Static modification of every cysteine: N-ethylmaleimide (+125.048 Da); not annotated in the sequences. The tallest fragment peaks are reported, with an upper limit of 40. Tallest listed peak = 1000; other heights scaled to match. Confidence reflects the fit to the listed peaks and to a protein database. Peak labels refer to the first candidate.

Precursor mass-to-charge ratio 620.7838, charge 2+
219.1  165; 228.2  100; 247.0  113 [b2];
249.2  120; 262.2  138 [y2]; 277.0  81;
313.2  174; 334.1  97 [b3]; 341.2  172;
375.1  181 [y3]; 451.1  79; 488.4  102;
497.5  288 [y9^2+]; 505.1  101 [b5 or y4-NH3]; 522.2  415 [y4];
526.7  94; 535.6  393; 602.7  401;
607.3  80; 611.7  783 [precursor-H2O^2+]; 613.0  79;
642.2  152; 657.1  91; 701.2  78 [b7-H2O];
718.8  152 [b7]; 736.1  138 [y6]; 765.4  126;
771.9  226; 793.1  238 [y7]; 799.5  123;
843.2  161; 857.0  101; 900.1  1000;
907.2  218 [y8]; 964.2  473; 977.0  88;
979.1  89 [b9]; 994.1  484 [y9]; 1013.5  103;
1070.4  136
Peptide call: DMSNGDVFLSR (prob. 99%)
Modified residues: none
Precursor mass error: -1.9 ppm
Intensity explained: 42%
Cleavages seen: 7 of 10
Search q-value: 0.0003
Precursor neutral mass: 1239.553 Da

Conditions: Cleavage enzyme: trypsin. Fragmentation: CID; instrument: Orbitrap Fusion Lumos. MS2 resolution: low (0.5 m/z tolerance).